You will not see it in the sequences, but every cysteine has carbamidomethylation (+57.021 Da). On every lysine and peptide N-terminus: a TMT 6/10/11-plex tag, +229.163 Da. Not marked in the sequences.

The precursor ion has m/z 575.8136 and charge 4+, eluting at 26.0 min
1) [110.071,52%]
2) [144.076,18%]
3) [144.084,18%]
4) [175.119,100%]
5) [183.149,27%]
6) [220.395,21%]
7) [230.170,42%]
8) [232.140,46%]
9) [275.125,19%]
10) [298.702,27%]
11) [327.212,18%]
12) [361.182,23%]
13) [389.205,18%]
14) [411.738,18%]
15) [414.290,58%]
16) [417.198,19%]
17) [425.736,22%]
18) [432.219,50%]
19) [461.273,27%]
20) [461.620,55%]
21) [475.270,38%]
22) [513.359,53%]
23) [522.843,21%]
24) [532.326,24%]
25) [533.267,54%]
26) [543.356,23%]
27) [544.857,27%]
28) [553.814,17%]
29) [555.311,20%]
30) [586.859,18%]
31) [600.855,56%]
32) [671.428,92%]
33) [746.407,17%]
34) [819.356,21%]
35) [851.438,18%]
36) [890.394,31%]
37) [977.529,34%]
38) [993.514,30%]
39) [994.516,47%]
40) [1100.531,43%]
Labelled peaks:
175.119  y1
671.428  b5
414.290  b2
600.855  b10++
533.267  y5
513.359  b3
110.071  H immonium
432.219  y4
232.140  y2
1100.531  y11
230.170  intact tag
890.394  y9
532.326  b9++
361.182  y3
819.356  y8
275.125  internal-HH
417.198  internal-AAHH
Suggested sequence: IAVTGLAAHHPIAGNDTAEGR
How sure: 99%
Alternative assignments: none
PTMs: only the fixed ones; Calculated monoisotopic mass: 2299.2236 Da; Precursor error: +0.7 ppm; Matched intensity: 57%; Bond coverage: 12 of 20; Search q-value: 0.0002; Observed mass: 2299.225 Da

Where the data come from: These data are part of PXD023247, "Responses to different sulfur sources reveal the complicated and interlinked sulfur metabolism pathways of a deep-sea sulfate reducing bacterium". Organism: Oceanidesulfovibrio marinus. The protease used was trypsin. Instrument: Q Exactive Plus; fragmentation: HCD.